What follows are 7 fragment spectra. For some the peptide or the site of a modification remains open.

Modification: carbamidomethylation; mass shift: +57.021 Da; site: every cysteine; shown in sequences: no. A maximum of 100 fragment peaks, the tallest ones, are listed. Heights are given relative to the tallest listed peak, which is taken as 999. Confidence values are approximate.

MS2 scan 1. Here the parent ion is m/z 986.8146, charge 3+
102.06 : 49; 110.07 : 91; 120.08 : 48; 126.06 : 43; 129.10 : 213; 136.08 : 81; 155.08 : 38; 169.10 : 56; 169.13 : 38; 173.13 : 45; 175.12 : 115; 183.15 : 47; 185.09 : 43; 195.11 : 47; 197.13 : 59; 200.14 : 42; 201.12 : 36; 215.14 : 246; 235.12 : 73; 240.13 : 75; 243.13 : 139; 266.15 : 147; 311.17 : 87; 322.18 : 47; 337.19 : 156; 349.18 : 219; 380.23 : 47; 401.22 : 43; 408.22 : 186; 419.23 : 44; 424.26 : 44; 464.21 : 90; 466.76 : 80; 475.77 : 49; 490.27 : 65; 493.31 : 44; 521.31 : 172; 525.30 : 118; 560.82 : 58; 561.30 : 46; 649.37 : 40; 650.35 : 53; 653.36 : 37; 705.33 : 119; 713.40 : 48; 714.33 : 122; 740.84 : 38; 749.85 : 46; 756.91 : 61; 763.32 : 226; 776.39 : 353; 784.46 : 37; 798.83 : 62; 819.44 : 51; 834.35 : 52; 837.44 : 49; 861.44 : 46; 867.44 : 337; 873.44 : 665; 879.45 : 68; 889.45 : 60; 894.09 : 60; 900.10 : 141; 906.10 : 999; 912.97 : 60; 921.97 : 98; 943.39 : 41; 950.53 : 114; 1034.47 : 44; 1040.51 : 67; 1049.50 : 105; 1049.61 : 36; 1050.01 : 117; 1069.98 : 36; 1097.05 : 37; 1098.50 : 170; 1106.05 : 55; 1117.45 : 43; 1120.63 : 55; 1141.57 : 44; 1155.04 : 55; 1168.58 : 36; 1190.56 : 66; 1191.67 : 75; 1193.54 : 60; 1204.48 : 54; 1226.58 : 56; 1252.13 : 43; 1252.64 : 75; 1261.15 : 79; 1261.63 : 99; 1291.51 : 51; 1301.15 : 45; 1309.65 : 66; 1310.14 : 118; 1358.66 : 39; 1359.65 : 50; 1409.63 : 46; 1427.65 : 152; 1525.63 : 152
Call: ELPPAAAIGATSLVAAPHSSSSS(ph)PSKDSSR [fairly high, 90%]
Calculated mass: 2957.4132 Da
Peak assignments: {"102.06": "a1", "110.07": "imm. H", "175.12": "y1", "215.14": "a2", "240.13": "int(PAA)", "243.13": "b2", "266.15": "int(PPA)", "311.17": "int(PAAA)", "322.18": "b3-H2O", "337.19": "int(PPAA)", "349.18": "y3", "408.22": "int(PPAAA)", "419.23": "b4-H2O", "424.26": "int(PAAAI)", "464.21": "y4", "490.27": "b5-H2O", "521.31": "int(PPAAAI)", "561.30": "b6-H2O", "650.35": "b7", "714.33": "y14-H3PO4++", "749.85": "y15-H3PO4++", "763.32": "y14++", "776.39": "y7", "798.83": "y15++", "834.35": "y16++", "906.10": "y28+++", "943.39": "y8", "1034.47": "y20++", "1069.98": "y21++", "1098.50": "y22++", "1106.05": "y23-H3PO4++", "1117.45": "y10", "1141.57": "y24-H3PO4++", "1155.04": "y23++", "1190.56": "y24++", "1193.54": "y12-H3PO4", "1204.48": "y11", "1261.15": "y27-H3PO4++", "1261.63": "y27-H3PO4++ M+1", "1291.51": "y12", "1309.65": "y28-H3PO4++", "1310.14": "y27++", "1358.66": "y28++", "1427.65": "y14-H3PO4", "1525.63": "y14"}

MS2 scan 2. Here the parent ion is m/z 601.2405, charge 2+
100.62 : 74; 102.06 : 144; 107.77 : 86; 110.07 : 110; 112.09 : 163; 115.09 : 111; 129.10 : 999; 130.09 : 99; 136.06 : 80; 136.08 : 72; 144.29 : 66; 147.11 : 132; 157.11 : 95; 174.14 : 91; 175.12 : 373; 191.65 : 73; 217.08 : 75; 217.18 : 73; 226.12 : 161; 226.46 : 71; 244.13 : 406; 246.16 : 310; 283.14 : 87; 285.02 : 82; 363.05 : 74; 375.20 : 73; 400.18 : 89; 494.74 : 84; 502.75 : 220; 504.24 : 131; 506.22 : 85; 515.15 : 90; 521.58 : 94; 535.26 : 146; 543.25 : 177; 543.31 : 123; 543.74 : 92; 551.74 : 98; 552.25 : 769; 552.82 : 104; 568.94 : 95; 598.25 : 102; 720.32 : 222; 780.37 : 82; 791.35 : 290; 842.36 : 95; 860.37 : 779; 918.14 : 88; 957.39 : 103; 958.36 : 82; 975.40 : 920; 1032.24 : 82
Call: no peptide assigned

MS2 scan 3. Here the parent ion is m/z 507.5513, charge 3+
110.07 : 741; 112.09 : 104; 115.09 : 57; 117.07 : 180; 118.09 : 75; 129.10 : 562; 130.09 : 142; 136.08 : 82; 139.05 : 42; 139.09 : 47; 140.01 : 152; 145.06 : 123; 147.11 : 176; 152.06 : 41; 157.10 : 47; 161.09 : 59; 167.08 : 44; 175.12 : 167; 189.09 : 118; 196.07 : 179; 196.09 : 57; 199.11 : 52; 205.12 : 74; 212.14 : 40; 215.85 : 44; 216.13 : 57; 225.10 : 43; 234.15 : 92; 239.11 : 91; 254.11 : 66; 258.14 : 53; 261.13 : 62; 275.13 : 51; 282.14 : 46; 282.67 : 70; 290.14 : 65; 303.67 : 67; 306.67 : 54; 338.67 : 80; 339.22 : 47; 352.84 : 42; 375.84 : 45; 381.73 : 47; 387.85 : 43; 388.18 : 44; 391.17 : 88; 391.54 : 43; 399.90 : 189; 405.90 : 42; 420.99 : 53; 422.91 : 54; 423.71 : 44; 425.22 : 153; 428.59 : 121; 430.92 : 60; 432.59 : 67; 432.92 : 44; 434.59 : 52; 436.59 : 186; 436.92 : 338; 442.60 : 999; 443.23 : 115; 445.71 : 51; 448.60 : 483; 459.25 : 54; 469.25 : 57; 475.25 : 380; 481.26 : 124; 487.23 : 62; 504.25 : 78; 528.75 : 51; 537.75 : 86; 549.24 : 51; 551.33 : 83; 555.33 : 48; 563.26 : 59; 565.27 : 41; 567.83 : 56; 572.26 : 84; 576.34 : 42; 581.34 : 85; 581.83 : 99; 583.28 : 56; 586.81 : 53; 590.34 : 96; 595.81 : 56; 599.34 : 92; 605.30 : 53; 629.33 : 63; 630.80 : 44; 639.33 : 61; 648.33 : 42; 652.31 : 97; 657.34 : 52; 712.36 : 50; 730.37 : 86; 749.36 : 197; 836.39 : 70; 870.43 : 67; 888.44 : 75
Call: GSS(ph)PSHSATSVHTSV [medium, 80%]; GSSPSHS(ph)ATSVHTSV [very low, 10%]; GSSPS(ph)HSATSVHTSV [very low, 5%]
Same sequence; the site is what is uncertain.
Peak assignments (top candidate): {"110.07": "imm. H", "117.07": "a2", "118.09": "y1", "145.06": "b2", "205.12": "y2", "425.22": "y4-H2O", "443.23": "y4", "504.25": "y10-H2O++", "605.30": "y12++", "629.33": "y6", "712.36": "y7-H2O", "730.37": "y7", "870.43": "y9-H2O", "888.44": "y9"}

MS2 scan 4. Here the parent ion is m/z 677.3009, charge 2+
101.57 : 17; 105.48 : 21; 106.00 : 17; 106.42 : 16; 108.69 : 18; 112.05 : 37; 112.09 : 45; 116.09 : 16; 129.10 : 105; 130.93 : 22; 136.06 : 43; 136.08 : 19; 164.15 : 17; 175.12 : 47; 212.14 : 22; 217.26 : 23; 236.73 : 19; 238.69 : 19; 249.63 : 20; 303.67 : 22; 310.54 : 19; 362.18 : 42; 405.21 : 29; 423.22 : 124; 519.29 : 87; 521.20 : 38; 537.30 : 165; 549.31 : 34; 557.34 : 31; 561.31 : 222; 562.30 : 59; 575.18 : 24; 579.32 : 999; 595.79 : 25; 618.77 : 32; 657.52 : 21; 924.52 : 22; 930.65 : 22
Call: unidentified

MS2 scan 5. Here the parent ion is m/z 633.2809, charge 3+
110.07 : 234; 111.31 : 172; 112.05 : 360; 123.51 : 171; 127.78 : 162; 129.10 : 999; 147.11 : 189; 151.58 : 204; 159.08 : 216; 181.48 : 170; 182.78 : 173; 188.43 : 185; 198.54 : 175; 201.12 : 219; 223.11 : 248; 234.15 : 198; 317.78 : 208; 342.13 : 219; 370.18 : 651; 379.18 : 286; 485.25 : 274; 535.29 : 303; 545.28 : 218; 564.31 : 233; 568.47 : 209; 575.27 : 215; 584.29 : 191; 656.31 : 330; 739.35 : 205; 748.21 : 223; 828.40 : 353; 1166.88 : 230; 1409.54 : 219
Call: not identified

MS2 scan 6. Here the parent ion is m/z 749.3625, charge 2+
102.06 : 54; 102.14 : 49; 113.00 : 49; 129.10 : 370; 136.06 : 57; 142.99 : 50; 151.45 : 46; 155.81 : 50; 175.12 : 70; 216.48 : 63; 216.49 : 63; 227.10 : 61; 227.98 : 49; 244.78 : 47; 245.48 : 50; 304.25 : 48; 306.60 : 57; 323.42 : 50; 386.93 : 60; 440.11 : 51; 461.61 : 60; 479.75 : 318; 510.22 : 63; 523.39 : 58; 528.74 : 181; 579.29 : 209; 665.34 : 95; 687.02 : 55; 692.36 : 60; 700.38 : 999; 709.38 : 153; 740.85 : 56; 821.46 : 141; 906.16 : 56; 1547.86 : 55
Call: unassigned

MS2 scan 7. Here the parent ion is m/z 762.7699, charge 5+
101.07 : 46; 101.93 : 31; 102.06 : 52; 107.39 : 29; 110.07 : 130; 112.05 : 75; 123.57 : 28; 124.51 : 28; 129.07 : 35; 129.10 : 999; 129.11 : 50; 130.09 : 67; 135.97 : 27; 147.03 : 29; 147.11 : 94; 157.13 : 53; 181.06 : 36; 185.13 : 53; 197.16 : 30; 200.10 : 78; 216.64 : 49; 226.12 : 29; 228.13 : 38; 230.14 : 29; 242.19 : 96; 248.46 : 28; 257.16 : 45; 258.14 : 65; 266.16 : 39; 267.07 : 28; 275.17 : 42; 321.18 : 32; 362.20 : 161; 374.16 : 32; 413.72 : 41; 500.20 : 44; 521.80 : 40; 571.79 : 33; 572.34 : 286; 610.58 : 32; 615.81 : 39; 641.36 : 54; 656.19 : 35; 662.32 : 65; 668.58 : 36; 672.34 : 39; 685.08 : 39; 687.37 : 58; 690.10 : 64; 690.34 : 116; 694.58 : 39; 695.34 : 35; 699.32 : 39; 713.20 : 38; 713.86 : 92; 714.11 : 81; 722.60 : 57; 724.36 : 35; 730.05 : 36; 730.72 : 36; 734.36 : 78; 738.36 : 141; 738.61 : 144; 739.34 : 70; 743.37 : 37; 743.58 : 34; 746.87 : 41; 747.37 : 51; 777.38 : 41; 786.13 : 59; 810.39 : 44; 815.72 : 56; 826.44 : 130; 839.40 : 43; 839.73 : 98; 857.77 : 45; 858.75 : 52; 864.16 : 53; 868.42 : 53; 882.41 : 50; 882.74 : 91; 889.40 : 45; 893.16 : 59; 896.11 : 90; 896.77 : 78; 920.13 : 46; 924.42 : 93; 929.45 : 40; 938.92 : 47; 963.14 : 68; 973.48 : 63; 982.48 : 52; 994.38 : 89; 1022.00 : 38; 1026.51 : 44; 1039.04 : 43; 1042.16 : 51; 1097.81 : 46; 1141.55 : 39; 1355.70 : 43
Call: none found

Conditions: The sample was taken from Homo sapiens. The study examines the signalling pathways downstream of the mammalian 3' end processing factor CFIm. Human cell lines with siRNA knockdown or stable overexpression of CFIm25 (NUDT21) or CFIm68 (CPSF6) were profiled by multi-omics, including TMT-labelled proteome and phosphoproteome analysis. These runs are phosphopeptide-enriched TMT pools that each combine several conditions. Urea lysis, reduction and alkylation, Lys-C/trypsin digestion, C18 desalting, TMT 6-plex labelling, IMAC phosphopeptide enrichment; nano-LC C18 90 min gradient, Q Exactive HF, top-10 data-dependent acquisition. Acquisition was done on Q Exactive HF.